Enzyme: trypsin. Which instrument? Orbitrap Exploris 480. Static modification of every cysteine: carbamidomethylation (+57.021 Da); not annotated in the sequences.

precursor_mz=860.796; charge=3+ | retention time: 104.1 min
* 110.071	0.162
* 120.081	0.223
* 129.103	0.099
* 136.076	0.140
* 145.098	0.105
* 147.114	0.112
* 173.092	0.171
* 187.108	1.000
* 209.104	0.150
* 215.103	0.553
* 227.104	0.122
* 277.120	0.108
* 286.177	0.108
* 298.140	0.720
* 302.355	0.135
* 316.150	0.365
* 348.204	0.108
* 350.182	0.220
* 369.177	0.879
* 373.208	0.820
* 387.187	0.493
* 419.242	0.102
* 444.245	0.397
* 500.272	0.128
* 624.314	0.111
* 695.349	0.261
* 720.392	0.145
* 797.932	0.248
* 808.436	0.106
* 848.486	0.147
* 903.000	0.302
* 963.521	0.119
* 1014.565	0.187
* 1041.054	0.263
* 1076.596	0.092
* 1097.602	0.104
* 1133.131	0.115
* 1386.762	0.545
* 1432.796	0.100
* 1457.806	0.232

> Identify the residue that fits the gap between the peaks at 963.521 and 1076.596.
Spacing 113.075 -> leucine or isoleucine (L/I), residue mass 113.084.

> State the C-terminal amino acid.
Lysine (K).

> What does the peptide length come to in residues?
The peptide is 23 residues long.

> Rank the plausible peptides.
DVTAIFEPLHAPNVIDKYIAPEK
Match probability: 0.99

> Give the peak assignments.
immonium H 110.071; immonium F 120.081; y1-H2O 129.103; immonium Y 136.076; int TA-CO 145.098; y1 147.114; int TA 173.092; y3 2+ 187.108; int HA 209.104; b2 215.103; int EP 227.104; int FE 277.120; int TAI 286.177; b3-H2O 298.140; b3 316.150; int PLH 348.204; b4-H2O 369.177; y3 373.208; b4 387.187; int PLHA 419.242; y4 444.245; b5 500.272; y6 720.392; y14 2+ 797.932; y7 848.486; y16 2+ 903.000; y8 963.521; y18 2+ 1041.054; y9 1076.596; y19 2+ 1097.602; y12 1386.762; y13 1457.806

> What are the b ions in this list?
b2, b3, b4 and b5.